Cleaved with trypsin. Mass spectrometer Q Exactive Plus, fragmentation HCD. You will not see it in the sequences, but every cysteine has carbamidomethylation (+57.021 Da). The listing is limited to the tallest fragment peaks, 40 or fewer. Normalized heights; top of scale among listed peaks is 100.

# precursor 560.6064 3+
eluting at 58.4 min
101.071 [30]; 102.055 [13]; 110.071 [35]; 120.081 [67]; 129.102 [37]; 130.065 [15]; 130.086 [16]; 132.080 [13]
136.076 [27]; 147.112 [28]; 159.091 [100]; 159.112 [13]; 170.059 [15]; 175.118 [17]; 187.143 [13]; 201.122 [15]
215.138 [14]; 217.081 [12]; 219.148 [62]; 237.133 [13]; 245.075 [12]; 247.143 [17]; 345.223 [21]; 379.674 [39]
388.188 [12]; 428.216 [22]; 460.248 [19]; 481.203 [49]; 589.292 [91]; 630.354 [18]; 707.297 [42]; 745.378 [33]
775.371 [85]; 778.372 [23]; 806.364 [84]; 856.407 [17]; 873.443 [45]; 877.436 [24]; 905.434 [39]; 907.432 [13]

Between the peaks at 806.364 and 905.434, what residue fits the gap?
Measured gap 99.070 versus residue mass 99.068: a match to valine (V).

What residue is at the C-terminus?
Lysine, written K.

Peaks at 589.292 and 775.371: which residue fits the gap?
The observed gap, 186.079, agrees with the residue mass of tryptophan (W), 186.079.

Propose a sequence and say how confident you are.
1. DEVHPEVVWGQQEK, 99%

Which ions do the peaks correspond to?
101.071 [imm(Q)] | 102.055 [imm(E)] | 110.071 [imm(H)] | 129.102 [y1-H2O] | 130.086 [y1-NH3] | 147.112 [y1] | 159.091 [imm(W)] | 217.081 [a2] | 237.133 [int VH] | 245.075 [b2] | 379.674 [y6-NH3++] | 388.188 [y6++] | 481.203 [b4] | 589.292 [y5] | 707.297 [b6] | 775.371 [y6] | 778.372 [a7] | 806.364 [b7] | 877.436 [a8] | 905.434 [b8]

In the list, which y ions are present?
y1, y5 and y6.

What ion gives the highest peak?
The signal at m/z 159.091 is annotated imm(W): the immonium ion of tryptophan.

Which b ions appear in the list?
b2, b4, b6, b7 and b8.